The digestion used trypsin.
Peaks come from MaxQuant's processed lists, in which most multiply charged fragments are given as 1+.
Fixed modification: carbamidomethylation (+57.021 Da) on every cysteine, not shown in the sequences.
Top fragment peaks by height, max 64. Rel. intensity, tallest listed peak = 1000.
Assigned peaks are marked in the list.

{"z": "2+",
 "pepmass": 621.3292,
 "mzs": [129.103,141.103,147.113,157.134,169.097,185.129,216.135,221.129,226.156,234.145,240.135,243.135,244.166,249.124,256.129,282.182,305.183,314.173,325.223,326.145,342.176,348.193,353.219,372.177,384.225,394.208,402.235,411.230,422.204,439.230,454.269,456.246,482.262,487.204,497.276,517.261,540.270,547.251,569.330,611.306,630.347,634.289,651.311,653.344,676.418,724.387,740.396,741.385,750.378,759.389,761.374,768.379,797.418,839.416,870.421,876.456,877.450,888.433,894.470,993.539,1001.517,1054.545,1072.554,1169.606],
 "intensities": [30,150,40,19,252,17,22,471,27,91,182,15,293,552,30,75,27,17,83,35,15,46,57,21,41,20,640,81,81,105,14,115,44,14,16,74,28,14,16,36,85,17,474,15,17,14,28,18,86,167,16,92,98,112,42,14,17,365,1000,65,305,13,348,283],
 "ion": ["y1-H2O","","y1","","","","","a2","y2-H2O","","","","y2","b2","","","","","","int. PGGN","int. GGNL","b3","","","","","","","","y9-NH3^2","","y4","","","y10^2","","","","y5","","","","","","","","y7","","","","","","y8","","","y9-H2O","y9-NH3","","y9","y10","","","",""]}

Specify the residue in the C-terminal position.
The residue is lysine (K).

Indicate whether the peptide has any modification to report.
No reportable modification.

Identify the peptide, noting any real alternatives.
TFVPGGNLPDPK [almost certain, 99%]
Likely co-fragmented peptide: APALEELDPASK, charge 2, m/z 620.82; its peaks: b2 169.097, y2 234.145, b3 240.135, y3 305.183, b4 353.219, y4 402.235, b5 482.262, y5 517.261, b6 611.306, y6 630.347, b7 724.387, y7 759.389, b8 839.416, y8 888.433, y9 1001.517, y10 1072.554, y11 1169.606